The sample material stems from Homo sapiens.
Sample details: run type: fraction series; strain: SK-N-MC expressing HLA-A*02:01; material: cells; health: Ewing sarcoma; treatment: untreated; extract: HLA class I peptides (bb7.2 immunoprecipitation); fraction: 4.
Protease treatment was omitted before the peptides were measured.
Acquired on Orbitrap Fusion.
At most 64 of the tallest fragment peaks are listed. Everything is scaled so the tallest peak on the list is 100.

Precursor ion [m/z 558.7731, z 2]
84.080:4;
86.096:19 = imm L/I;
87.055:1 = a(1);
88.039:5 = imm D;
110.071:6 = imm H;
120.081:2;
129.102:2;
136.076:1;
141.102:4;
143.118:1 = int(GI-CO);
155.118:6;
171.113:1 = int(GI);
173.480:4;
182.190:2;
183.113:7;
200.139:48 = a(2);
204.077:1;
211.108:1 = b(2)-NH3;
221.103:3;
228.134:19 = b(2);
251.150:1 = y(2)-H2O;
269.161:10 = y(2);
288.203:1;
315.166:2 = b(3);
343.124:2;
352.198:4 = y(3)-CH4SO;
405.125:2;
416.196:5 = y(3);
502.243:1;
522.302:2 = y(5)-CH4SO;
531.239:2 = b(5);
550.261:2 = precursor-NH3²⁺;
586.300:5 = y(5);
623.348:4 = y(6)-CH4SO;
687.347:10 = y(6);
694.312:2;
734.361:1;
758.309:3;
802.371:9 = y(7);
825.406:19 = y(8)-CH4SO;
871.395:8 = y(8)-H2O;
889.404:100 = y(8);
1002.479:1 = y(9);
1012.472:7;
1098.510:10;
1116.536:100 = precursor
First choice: NISDTGIM(ox)HL
Est. probability: 0.99
Elemental formula: C46H77N13O17S
Monoisotopic mass: 1115.5281 Da
Mass error: +3.2 ppm
Share of listed intensity explained: 86%
Precursor neutral mass: 1115.532 Da
Order not fixed by the main ion series: G6-I7, H9-L10